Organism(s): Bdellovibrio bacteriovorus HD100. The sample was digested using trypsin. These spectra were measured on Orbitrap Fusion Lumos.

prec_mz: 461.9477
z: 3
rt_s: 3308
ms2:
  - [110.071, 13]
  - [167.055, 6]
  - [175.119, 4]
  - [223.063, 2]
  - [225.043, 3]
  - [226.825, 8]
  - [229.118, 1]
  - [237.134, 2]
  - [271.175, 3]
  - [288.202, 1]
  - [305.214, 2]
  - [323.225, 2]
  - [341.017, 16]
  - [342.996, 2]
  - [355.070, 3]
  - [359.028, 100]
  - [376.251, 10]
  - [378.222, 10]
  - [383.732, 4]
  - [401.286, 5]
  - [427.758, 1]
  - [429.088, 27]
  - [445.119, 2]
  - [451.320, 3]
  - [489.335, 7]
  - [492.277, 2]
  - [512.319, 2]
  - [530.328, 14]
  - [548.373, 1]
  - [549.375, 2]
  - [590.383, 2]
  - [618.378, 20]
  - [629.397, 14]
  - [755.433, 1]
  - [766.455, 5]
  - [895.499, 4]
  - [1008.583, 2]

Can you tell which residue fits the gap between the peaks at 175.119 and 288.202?
The distance between the peaks is 113.083, which fits the residue mass of leucine or isoleucine (L/I), 113.084.

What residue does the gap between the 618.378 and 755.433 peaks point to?
The separation is 137.055, consistent with histidine (H) at residue mass 137.059.

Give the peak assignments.
175.119: y1 +R | 288.202: y2 +I | 401.286: y3 +I | 530.328: y4 +E | 629.397: y5 +V | 766.455: y6 +H | 383.732: y6²⁺ | 895.499: y7 +E | 1008.583: y8 +I | 376.251: b1 +(+304.21)-A | 489.335: b2 +I | 618.378: b3 +E | 755.433: b4 +H | 378.222: b4²⁺ | 427.758: b5²⁺ +V | 492.277: b6²⁺ +E | 271.175: y2-NH3 | 512.319: y4-H2O | 590.383: a3 | 229.118: internal-VE | 237.134: internal-HV | 110.071: immonium H | 305.214: tag ion

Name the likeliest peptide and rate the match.
(+304.21)-AIEHVEIIR (almost certain, 99%)

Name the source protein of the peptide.
Lysine 2,3-aminomutase (kamA, Q6MI32), residues 220 to 228.

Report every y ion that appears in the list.
y1, y2, y3, y4, y5, y6, y7 and y8.

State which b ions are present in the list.
b1, b2, b3, b4, b5 and b6.